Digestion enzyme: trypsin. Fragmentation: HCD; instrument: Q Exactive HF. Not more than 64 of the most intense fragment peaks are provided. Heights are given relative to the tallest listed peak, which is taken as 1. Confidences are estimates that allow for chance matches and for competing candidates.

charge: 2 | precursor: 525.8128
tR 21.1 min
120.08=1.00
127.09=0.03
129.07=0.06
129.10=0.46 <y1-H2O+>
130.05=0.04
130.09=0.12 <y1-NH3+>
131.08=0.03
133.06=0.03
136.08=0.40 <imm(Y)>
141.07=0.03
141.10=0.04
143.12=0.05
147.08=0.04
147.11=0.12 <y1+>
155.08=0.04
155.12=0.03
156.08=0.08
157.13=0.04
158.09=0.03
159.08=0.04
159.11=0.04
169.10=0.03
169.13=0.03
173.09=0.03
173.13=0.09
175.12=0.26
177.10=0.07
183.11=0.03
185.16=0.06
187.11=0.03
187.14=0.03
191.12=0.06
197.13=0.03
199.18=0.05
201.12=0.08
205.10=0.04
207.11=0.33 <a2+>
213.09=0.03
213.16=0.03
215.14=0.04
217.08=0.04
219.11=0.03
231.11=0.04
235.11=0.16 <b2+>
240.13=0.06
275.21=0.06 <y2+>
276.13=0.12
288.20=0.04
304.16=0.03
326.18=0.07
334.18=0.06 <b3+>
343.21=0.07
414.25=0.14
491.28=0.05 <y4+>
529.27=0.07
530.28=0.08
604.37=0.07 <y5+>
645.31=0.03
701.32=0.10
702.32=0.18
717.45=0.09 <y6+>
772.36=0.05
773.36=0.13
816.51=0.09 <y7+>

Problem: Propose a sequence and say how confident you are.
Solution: AYVLLSEKK
Conf.: 99%

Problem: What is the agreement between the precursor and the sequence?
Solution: The computed m/z is 525.8133; the error is therefore -1.0 ppm.

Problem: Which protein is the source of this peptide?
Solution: 60 kDa heat shock protein, mitochondrial (Hspd1, P63038), residues 242 to 250.